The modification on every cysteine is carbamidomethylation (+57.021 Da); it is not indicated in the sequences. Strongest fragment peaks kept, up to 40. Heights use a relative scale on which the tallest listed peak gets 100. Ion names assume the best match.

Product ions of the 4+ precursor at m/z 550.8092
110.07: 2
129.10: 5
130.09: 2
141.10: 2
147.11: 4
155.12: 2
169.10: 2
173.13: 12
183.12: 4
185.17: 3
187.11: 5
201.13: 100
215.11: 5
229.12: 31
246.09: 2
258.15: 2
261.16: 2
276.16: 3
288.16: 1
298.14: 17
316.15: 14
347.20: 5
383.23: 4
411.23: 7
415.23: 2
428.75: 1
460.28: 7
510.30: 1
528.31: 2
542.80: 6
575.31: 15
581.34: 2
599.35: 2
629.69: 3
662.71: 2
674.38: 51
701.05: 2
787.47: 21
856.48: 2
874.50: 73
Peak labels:
110.07  imm H
129.10  y1-H2O
130.09  y1-NH3
147.11  y1
187.11  a2
215.11  b2
261.16  y2
415.23  b4
599.35  y5-NH3
629.69  y16+++
662.71  y17+++
701.05  y18+++
Call: VDVTATKFEELTHLEIINK
Confidence: 90%
Modifications: none
Monoisotopic mass: 2199.1787 Da
Precursor error: +13.2 ppm
Matched intensity: 8%
Protein: Uridylate kinase (pyrH, A0AAW9JWX0)
Position in protein: 175-193

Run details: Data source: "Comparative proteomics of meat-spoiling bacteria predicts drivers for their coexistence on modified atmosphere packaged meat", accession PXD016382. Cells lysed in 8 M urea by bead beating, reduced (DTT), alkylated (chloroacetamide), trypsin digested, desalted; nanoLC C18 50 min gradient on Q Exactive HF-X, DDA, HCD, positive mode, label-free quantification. Sample conditions: material: bacterial cells; medium: meat simulation medium; time: exponential growth phase. Digestion protease: trypsin. Instrument and fragmentation method: Q Exactive HF-X, HCD.